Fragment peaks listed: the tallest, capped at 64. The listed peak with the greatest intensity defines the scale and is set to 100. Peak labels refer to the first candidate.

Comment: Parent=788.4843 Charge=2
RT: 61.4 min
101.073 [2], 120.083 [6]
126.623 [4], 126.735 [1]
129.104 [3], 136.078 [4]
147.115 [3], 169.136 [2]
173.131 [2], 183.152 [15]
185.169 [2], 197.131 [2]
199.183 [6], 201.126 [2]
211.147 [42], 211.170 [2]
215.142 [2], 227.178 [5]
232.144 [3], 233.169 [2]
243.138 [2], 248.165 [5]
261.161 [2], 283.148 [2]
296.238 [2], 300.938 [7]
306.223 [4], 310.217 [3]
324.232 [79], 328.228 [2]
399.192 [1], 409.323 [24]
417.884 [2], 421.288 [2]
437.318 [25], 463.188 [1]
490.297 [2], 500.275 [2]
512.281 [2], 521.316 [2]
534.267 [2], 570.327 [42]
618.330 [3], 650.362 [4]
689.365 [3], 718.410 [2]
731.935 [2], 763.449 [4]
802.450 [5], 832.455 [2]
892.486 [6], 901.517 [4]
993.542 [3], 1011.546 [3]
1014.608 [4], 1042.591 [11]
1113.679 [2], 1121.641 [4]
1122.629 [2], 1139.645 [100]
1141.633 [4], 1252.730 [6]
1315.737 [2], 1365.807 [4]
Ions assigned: y1 147.115; y2 248.165; y4 490.297; y6 718.410; y7 832.455; y9 1042.591; y10 1139.645; y10²⁺ 570.327; y11 1252.730; y12 1365.807; y13²⁺ 731.935; b2 211.147; b3 324.232; b4 437.318; y1-H2O 129.104; y10-H2O 1121.641; y10-NH3 1122.629; b3-H2O 306.223; a2 183.152; a3 296.238; a4 409.323; int LL-CO 199.183; int EL-CO 215.142; int LL 227.178; int EL 243.138; int PLLP 421.288; int PPINV 521.316; int PPINVE 650.362
What it could be:
1) LPLLPPINVELETK (99%)
Modifications: none
Molecular formula: C74H126N16O21
Explained intensity: 80%
Cleavages seen: 10 of 13
Neutral mass: 1574.954 Da

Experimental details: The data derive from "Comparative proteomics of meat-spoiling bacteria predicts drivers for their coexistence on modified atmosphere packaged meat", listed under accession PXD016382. Recorded for this sample: material: bacterial cells; medium: meat simulation medium; time: exponential growth phase. Proteins were cut into peptides with trypsin. Run on Q Exactive HF-X, fragmented with HCD.